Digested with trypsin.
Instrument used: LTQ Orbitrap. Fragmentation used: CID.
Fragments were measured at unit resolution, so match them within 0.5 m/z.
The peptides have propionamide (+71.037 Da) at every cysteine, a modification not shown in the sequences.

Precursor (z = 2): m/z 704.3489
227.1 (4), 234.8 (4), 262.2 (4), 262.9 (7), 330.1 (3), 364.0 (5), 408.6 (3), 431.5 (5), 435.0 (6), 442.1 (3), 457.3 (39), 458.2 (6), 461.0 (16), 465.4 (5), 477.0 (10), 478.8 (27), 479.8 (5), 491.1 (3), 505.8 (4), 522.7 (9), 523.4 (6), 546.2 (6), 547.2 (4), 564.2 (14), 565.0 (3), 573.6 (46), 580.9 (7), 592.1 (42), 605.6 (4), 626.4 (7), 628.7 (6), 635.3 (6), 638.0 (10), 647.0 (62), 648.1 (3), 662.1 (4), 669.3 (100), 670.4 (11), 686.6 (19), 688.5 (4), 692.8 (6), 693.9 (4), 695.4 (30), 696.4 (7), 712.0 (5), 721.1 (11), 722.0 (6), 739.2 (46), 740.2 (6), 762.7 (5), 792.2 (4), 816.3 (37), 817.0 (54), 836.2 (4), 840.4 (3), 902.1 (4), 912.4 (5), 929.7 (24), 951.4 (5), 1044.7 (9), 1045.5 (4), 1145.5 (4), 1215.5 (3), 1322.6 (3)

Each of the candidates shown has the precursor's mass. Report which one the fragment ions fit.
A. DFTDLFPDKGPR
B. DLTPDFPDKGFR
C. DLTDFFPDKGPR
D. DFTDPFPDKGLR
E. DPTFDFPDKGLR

Answer A: DFTDLFPDKGPR.

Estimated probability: 99%
Matched peaks:
ion	m/z
b2	262.9
b3	364.0
y7++	408.6
y4	457.3
y4 isotope	458.2
b4-H2O	461.0
b4	478.8
b4 isotope	479.8
y9++	522.7
a5 or y10-H2O++	564.2
y10++	573.6
b5	592.1
y11++	647.0
y6	669.3
y6 isotope	670.4
parent-H2O++	695.4
b6-H2O	721.1
b6-H2O isotope	722.0
b6	739.2
b6 isotope	740.2
y7	816.3
b7	836.2
y8-NH3	912.4
y8	929.7
b8	951.4
y9	1044.7
y10	1145.5
b11-H2O	1215.5